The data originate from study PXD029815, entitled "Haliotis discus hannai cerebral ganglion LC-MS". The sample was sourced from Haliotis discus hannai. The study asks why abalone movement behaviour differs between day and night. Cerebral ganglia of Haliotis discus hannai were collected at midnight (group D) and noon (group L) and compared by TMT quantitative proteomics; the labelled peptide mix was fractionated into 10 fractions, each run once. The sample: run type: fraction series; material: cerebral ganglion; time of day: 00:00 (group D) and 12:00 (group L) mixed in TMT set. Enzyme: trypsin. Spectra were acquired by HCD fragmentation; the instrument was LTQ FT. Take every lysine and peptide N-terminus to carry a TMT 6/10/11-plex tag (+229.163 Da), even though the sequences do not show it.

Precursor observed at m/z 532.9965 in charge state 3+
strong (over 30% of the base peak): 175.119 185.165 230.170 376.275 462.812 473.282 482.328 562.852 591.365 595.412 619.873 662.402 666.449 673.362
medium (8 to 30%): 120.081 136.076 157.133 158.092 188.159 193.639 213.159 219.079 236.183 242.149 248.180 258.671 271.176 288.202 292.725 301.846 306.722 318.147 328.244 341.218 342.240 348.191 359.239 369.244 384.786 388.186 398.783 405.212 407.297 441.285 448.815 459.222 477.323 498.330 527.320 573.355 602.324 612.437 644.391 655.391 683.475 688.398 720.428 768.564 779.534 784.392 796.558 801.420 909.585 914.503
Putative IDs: {"RLLALQAENALR": "99%"}
Modified residues: only the fixed ones; Molecular formula: C67[13C]4H126N21[15N]O19; Matched intensity: 57%; Cleavages seen: 10 of 11; Protein match: Hemocyanin type 1 (A0A7R6RYX0); Position in protein: 923-934; Cleavage: one end was not made by the enzyme; Residues whose order the peaks leave open: none
Fragment ions: y1 175.119 | y2 288.202 | y3 359.239 | y4 473.282 | y5 602.324 | y6 673.362 | y7 801.420 | y8 914.503 | b1++ 193.639 | b3 612.437 | b3++ 306.722 | b4 683.475 | b4++ 342.240 | b5 796.558 | b5++ 398.783 | b6++ 462.812 | b7++ 498.330 | b8++ 562.852 | b9++ 619.873 | b10++ 655.391 | y1-NH3 158.092 | y2-NH3 271.176 | y7-NH3 784.392 | b2-NH3 482.328 | b3-NH3 595.412 | b4-NH3 666.449 | b5-NH3 779.534 | a5 768.564 | precursor-NH3+++ 527.320 | internal LQ 242.149 | whole tag 230.170